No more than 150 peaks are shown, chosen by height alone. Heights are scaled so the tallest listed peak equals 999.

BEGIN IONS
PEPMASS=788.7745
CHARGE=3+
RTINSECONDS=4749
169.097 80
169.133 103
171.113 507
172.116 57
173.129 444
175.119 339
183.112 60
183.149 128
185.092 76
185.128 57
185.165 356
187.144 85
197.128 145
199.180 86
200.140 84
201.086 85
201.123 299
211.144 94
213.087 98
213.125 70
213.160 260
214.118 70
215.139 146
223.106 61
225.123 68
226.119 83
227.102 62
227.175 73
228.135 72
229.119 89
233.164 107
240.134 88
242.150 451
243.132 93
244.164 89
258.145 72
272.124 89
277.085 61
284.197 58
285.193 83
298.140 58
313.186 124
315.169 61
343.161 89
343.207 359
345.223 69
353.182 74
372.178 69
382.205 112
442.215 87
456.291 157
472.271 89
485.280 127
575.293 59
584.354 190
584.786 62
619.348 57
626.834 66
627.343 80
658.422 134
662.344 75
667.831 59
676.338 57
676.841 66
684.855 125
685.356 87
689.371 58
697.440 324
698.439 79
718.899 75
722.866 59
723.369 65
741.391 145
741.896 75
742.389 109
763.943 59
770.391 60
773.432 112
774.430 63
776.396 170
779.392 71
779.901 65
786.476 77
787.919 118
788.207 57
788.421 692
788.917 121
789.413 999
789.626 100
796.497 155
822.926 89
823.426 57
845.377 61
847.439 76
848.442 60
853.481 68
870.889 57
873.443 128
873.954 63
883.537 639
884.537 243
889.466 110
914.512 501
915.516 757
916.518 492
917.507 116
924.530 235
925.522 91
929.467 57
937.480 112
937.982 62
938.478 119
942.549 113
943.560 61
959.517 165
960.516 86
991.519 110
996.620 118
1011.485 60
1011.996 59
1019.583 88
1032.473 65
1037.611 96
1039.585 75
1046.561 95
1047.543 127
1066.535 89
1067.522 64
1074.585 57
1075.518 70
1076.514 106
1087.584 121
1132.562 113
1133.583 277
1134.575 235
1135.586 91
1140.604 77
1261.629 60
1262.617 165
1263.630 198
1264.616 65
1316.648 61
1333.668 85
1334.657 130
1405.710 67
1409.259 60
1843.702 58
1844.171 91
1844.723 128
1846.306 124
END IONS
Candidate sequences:
1. SIPLRGSAAALCNNLSVLQLPAR - confident
PTMs: none | Chemical formula: C102H178N32O30S | Calculated monoisotopic mass: 2363.3107 Da | Precursor mass error: -3.8 ppm | Share of listed intensity explained: 24% | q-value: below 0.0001 | Residues the ladder does not order: S1-I2, P3-A9, P21-A22
Peak annotations: y1 (175.119), y3 (343.207), y4 (456.291), y5 (584.354), y6 (697.440), y7 (796.497), y8 (883.537), y9 (996.620), b2 (201.123), b9 (853.481), b10 (924.530), b11 (1037.611), b12 (1140.604), b14(2+) (684.855), b15(2+) (741.391), b2-H2O (183.112), b11-H2O (1019.583), b14-NH3(2+) (676.338), b16-NH3(2+) (776.396), a2 (173.129), internal-AAA (214.118), internal-NLS (315.169), b14-NH3(2+) iso1 (676.841), b14(2+) iso1 (685.356), y6 iso1 (698.439), b15(2+) iso1 (741.896), y8 iso1 (884.537)
Looks chimeric with: VAAAESMPLLLECAR, 2+, precursor 787.41. Ions: b2 (171.113), b3 (242.150), b4 (313.186), y8 (914.512), y11 (1261.629)

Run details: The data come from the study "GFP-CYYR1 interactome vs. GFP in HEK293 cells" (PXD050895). Species sampled: Homo sapiens. Sample details: strain: HEK293; material: cell lysate; extract: GFP-Trap affinity pull-down. Cleavage enzyme: trypsin. Spectra from Q Exactive HF-X, fragmentation method HCD.